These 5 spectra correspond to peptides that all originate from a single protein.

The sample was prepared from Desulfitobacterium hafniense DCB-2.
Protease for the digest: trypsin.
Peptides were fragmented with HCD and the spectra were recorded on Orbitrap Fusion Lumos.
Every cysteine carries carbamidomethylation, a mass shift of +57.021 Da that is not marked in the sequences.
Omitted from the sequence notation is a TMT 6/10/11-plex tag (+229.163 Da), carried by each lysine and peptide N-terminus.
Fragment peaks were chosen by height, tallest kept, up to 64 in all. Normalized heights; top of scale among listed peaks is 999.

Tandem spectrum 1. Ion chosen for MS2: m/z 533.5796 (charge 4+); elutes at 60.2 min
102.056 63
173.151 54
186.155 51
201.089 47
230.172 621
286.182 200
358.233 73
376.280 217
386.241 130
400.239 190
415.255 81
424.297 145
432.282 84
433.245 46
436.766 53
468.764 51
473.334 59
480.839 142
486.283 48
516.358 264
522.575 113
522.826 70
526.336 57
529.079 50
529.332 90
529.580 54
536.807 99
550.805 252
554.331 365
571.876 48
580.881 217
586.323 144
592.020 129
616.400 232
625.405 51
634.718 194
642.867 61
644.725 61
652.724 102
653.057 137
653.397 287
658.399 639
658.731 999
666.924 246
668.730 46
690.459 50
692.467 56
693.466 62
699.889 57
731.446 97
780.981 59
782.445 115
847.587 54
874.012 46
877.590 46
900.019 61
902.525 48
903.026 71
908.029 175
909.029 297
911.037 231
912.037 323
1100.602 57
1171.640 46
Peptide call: GAGRVETAEAINKK, probability 99%
Assignments:
  102.06 E immonium
  201.09 int. AE
  230.17 tag ion
  286.18 b4++
  358.23 b2
  376.28 y1
  400.24 b6++
  415.26 b3
  424.30 y3++
  480.84 y4++
  486.28 b8++
  516.36 y5++
  529.08 precursor-H2O++++
  529.33 precursor-H2O++++ isotope
  529.58 precursor-H2O++++ 2nd isotope
  550.81 b9++
  554.33 b4-NH3
  571.88 y6-H2O++
  580.88 y6++
  586.32 b10++
  616.40 y7++
  642.87 b11++
  653.40 b5-NH3
  666.92 y8++
  699.89 b12++
  731.45 y9++
  780.98 y10++
  782.45 b6-NH3
  847.59 y3
  1100.60 b9
  1171.64 b10

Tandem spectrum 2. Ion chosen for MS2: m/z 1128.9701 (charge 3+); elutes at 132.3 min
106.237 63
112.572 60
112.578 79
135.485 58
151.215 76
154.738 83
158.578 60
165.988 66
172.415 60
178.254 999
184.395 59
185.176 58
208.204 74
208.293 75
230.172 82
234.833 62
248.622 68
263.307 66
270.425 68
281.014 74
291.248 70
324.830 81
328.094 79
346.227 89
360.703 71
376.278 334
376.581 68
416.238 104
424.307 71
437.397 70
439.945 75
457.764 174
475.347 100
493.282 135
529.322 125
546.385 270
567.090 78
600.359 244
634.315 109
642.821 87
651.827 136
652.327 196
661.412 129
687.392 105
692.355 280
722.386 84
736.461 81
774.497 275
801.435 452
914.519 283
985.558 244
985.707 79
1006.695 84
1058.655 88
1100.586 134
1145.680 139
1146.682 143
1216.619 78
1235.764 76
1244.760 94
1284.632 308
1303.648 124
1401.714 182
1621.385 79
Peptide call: ADIASNLADDSVVVALGGTAAVSNAVIDAVK, probability 99%
Assignments:
  230.17 tag ion
  376.28 y1
  416.24 b2
  475.35 y2
  529.32 b3
  546.39 y3
  600.36 b4
  661.41 y4
  687.39 b5
  774.50 y5
  801.44 b6
  914.52 b7
  985.56 b8
  1058.66 y8
  1100.59 b9
  1145.68 y9
  1146.68 y9 isotope
  1244.76 y10
  1284.63 b11-H2O
  1401.71 b12

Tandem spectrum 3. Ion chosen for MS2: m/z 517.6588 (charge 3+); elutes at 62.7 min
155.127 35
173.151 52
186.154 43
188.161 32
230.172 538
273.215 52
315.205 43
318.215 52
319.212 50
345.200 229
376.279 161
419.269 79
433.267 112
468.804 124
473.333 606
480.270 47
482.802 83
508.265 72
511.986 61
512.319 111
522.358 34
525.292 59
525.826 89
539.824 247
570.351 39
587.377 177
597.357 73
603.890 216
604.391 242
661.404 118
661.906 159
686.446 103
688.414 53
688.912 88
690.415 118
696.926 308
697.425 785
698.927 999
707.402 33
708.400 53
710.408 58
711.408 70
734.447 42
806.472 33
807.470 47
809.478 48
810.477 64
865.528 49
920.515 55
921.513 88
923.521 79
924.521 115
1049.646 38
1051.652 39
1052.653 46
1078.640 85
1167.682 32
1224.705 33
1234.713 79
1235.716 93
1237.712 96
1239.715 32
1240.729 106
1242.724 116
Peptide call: DYKVNPK, probability 99%
Assignments:
  230.17 tag ion
  345.20 b1
  376.28 y1
  433.27 b3++
  473.33 y2
  480.27 a2
  482.80 b4++
  508.27 b2
  511.99 precursor-NH3+++
  512.32 precursor-NH3+++ isotope
  522.36 y5++
  539.82 b5++
  570.35 y3-NH3
  587.38 y3
  603.89 y6++
  604.39 y6++ isotope
  686.45 y4
  734.45 int. YKVN
  865.53 b3
  1078.64 b5

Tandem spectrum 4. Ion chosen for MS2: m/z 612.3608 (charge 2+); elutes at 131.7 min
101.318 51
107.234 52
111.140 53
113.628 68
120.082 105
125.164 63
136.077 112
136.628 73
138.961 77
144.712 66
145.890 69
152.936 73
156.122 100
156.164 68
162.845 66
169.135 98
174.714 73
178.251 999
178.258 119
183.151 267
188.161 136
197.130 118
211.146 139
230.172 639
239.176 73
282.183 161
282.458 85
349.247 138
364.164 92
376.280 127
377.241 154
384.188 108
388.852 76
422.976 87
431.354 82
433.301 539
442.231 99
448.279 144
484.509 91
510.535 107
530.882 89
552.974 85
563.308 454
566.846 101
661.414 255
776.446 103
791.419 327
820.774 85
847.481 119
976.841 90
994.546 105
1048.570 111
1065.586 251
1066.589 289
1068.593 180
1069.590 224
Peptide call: FADLDGK, probability 95%
Assignments:
  120.08 F immonium
  230.17 tag ion
  349.25 a1
  376.28 y1
  377.24 b1
  433.30 y2
  448.28 b2
  563.31 b3
  661.41 y4
  776.45 y5
  791.42 b5
  847.48 y6

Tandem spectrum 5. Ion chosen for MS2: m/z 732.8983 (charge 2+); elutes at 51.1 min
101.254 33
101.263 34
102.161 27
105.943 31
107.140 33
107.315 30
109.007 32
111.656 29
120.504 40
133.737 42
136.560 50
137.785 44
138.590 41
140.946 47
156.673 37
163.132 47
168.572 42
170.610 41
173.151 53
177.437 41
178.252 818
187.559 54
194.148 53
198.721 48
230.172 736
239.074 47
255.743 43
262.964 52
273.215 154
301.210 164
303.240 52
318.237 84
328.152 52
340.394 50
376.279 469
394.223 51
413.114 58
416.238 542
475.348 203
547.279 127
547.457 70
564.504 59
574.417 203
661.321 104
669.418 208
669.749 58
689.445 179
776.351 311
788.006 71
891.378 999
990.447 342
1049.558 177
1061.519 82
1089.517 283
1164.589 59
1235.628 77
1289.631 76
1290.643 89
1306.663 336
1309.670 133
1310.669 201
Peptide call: ADMNDDVVK, probability 99%
Assignments:
  230.17 tag ion
  273.22 a1
  301.21 b1
  376.28 y1
  394.22 y5-NH3++
  416.24 b2
  475.35 y2
  547.28 b3
  574.42 y3
  661.32 b4
  689.45 y4
  776.35 b5
  891.38 b6
  990.45 b7
  1049.56 y7
  1061.52 a8
  1089.52 b8
  1164.59 y8

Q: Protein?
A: Putative cell wall binding repeat 2-containing protein (Dhaf_4483, B8FWI6).

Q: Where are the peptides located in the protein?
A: ADMNDDVVK (90-98), GAGRVETAEAINKK (135-148), ADIASNLADDSVVVALGGTAAVSNAVIDAVK (272-302), FADLDGK (661-667), DYKVNPK (915-921).

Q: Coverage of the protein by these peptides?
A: Residue count: 68 covered of 1135 total (6%).